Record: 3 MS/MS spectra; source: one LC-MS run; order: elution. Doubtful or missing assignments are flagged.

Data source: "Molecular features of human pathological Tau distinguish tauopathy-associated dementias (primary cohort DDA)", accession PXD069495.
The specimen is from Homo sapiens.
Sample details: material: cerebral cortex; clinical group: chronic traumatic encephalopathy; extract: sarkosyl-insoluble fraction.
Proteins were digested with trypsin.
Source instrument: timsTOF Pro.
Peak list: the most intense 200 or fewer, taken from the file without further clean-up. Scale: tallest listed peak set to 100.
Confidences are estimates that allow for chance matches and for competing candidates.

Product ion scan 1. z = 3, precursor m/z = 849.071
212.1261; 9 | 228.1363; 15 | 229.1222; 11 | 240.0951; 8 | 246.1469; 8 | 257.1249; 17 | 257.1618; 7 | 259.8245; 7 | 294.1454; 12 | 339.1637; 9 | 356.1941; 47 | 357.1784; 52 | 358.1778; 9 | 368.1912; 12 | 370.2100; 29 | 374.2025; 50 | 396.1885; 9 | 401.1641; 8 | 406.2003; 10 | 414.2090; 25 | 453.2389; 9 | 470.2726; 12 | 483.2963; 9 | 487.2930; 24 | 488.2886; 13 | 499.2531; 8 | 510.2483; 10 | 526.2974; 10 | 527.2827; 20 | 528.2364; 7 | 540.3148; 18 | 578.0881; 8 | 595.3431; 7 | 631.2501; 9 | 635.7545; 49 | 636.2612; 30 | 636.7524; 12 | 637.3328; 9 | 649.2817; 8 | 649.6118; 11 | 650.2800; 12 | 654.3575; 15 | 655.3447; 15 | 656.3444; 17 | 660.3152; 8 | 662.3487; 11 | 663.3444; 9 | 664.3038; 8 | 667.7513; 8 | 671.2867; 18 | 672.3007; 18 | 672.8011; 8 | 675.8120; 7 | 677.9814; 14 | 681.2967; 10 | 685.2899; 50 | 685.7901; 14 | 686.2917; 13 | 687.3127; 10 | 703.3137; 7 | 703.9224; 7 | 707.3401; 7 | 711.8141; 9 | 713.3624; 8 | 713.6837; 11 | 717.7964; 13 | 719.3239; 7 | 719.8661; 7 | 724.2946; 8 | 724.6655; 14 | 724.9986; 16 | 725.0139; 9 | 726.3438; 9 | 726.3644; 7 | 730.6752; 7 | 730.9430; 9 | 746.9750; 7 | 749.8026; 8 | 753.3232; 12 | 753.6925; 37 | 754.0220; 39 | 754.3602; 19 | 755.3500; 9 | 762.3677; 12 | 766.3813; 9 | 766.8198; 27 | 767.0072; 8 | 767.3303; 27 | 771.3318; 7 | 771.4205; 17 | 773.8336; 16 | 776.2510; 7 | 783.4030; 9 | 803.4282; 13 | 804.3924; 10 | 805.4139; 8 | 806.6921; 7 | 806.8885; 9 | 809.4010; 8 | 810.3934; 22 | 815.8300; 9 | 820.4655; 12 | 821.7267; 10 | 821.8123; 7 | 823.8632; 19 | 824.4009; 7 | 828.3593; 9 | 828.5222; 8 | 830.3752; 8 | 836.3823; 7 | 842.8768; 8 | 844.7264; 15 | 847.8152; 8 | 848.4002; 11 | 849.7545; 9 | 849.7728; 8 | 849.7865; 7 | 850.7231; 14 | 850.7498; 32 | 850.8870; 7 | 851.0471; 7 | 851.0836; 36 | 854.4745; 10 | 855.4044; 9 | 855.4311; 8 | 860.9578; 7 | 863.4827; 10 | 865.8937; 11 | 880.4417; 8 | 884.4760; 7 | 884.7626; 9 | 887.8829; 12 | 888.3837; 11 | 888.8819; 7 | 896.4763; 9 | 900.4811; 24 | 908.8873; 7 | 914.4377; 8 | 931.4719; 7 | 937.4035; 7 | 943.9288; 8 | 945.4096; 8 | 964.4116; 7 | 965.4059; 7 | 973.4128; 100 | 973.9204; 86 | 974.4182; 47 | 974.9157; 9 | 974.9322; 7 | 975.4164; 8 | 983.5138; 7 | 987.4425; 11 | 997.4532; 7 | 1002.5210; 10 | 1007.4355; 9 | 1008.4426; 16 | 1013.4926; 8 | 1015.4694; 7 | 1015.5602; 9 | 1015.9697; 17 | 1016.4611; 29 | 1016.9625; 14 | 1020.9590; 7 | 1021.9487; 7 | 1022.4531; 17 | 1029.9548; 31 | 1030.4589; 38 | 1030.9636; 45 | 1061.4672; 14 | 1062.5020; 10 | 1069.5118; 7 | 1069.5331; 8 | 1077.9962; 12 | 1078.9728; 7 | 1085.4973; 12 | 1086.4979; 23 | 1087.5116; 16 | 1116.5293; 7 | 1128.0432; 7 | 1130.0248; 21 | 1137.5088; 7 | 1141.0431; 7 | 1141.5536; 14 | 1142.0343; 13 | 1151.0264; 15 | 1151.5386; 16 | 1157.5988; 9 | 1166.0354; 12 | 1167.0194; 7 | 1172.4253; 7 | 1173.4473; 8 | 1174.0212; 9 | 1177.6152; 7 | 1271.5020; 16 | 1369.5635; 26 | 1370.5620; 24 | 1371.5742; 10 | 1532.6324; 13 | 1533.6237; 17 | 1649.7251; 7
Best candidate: VVNDDC(pam)THEADVYIENGIIQQV, probability 90%
Modifications: propionamide on C6 | Matched intensity: 36% | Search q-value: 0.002
Fragment assignments: {"973.4128": "b(17)(2+)", "973.9204": "b(17)(2+) 13C", "357.1784": "y(3)-NH3", "374.2025": "y(3)", "685.2899": "b(12)(2+)", "635.7545": "b(11)(2+)", "356.1941": "y(3)-H2O", "974.4182": "b(17)(2+) 13C2", "1030.9636": "b(18)(2+) 13C2", "1030.4589": "b(18)(2+) 13C", "1029.9548": "b(18)(2+)", "636.2612": "b(11)(2+) 13C", "370.2100": "int(IQQ)", "766.8198": "b(13)(2+)", "1369.5635": "b(12)", "487.2930": "y(4)", "900.4811": "y(8)", "1370.5620": "b(12) 13C", "1086.4979": "b(19)(2+)", "1533.6237": "b(13) 13C", "228.1363": "y(2)-H2O", "685.7901": "b(12)(2+) 13C", "1532.6324": "b(13)", "686.2917": "b(12)(2+) 13C2", "1077.9962": "b(19)-NH3(2+)", "887.8829": "b(15)(2+)", "888.3837": "b(15)(2+) 13C", "229.1222": "y(2)-NH3", "406.2003": "int(YIE)", "1371.5742": "b(12) 13C2", "483.2963": "int(IIQQ)", "974.9157": "b(17)(2+) 13C3", "1174.0212": "y(20)(2+)", "855.4311": "y(15)-H2O(2+)", "246.1469": "y(2)", "1020.9590": "b(18)-H2O(2+)", "964.4116": "b(17)-H2O(2+)", "888.8819": "b(15)(2+) 13C2"}

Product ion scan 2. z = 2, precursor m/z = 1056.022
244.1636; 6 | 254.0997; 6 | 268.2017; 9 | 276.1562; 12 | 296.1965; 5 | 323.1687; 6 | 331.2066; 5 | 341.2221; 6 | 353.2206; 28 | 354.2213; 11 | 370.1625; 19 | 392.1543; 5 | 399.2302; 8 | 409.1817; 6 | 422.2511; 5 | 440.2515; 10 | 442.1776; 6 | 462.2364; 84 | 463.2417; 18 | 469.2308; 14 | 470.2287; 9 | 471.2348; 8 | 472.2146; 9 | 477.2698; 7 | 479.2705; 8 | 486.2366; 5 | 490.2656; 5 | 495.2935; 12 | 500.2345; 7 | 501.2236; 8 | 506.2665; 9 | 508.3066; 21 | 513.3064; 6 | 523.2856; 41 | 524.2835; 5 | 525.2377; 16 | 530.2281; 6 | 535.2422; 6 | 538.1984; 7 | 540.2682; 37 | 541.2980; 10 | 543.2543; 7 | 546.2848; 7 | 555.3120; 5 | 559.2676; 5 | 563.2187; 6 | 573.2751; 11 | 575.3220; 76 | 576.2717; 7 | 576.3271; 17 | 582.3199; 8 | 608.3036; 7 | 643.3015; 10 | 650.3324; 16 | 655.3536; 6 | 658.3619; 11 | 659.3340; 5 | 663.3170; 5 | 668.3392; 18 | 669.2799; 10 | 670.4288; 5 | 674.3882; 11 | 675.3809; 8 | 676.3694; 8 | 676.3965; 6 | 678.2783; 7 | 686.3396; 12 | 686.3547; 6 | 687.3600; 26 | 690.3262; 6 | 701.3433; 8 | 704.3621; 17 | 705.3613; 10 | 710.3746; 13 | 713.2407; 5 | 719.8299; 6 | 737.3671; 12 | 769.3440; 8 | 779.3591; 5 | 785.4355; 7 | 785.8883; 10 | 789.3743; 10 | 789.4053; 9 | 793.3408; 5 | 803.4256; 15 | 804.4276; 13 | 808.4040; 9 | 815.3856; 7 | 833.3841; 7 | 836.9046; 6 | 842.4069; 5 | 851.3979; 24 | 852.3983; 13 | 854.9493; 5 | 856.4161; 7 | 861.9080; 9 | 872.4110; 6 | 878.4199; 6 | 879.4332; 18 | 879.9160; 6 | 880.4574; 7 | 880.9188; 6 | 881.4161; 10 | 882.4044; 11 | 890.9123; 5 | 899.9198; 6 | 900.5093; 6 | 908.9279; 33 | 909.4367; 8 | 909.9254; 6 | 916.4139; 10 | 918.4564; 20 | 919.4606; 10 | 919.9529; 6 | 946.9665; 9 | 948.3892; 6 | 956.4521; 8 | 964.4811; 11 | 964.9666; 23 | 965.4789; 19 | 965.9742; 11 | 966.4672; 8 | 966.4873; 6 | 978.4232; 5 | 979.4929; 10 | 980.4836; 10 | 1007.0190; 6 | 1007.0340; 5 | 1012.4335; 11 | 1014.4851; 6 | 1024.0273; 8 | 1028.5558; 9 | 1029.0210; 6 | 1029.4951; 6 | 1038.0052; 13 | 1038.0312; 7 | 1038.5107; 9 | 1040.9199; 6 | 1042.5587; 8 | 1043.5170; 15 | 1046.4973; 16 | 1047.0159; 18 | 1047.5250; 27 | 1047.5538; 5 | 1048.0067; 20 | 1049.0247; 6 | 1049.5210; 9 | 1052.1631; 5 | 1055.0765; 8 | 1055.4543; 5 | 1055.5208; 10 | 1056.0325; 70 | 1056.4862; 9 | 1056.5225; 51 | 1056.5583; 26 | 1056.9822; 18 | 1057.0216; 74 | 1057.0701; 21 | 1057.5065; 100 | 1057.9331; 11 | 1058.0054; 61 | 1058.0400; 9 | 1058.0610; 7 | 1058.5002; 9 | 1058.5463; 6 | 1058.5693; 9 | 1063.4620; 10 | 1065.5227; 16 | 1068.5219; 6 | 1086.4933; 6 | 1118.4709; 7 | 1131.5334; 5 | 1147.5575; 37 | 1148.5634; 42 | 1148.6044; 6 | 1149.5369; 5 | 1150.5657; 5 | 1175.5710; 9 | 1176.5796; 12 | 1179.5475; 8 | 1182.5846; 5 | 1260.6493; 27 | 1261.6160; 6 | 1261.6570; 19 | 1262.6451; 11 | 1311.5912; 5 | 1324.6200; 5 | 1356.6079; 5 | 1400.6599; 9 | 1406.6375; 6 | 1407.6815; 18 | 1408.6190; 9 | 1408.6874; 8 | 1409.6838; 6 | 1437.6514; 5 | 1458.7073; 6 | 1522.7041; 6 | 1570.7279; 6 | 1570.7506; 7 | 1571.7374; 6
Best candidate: (fo)-AVIGSTYMLTQDEVLWEK, probability 65%; AVIGS(fo)TYMLTQDEVLWEK, probability 15%; AVIGST(fo)YMLTQDEVLWEK, probability 5%
The doubt is over which residue is modified.
Fragment assignments for the leading candidate: {"462.2364": "y(3)", "575.3220": "y(4)", "1148.5634": "y(9) 13C", "1147.5575": "y(9)", "1047.5250": "prec-NH3(2+)", "1260.6493": "y(10)", "851.3979": "b(8)", "918.4564": "y(7)", "1261.6570": "y(10) 13C", "463.2417": "y(3) 13C", "1047.0159": "prec-H2O(2+)", "576.3271": "y(4) 13C", "1065.5227": "b(10)", "803.4256": "y(6)", "852.3983": "b(8) 13C", "804.4276": "y(6) 13C", "1176.5796": "b(11)-NH3", "276.1562": "y(2)", "964.4811": "b(9)", "674.3882": "y(5)", "919.4606": "y(7) 13C", "1175.5710": "b(11)-H2O", "833.3841": "b(8)-H2O", "1029.4951": "y(8)-NH3", "1437.6514": "b(13)"}

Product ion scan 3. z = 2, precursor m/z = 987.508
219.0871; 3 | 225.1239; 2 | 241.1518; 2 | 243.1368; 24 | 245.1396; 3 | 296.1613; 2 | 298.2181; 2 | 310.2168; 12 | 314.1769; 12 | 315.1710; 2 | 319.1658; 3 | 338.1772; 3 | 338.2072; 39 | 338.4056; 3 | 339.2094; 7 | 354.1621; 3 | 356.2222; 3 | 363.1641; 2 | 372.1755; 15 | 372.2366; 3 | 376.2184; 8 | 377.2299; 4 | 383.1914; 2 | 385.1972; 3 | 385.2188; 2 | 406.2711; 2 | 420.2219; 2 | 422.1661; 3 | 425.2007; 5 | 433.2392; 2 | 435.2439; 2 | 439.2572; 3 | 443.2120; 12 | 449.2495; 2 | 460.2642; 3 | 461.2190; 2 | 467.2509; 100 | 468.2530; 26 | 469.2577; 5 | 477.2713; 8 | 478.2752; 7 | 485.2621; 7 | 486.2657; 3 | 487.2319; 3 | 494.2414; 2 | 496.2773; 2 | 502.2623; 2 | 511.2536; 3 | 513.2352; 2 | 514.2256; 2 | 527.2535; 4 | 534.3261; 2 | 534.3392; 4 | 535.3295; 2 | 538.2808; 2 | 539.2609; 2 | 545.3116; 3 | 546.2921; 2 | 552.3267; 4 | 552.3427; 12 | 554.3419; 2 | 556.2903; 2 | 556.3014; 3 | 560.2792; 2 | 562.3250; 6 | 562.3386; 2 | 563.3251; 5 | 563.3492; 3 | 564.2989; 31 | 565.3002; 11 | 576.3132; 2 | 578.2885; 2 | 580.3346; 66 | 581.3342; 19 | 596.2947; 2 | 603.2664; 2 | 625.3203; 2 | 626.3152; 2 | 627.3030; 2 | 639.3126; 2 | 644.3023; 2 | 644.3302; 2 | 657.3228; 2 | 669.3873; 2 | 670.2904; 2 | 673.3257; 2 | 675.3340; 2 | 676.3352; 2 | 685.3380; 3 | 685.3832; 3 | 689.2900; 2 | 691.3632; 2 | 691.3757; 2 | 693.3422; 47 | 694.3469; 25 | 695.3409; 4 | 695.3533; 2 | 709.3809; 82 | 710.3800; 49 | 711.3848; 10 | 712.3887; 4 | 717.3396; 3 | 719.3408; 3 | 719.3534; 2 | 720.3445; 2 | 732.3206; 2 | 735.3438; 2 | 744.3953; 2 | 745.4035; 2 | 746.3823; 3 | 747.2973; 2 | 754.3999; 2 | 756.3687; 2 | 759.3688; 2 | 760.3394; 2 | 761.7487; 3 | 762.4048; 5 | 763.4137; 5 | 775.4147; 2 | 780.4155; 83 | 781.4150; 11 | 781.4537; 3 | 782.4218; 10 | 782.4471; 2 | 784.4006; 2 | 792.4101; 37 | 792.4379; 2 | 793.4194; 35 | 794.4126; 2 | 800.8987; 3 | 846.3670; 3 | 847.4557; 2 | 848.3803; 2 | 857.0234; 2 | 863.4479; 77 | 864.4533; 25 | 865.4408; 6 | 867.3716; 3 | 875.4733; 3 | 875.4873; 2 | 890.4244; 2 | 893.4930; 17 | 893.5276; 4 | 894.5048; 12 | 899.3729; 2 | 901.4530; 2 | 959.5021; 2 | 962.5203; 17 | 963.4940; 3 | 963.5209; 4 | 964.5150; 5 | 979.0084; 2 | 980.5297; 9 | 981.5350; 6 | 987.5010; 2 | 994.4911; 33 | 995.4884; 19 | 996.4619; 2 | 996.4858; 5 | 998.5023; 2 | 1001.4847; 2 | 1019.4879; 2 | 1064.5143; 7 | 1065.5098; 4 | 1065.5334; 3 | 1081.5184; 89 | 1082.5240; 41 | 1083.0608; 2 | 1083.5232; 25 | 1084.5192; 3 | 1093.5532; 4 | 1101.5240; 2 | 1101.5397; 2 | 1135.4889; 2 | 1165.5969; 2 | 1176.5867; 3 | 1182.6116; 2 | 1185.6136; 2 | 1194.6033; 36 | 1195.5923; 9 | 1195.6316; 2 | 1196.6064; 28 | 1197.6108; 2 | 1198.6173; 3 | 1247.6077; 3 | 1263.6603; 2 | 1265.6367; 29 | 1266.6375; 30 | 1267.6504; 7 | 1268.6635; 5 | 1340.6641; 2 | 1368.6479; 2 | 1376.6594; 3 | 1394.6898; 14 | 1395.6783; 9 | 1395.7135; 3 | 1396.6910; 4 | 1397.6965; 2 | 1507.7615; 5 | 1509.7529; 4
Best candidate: no confident match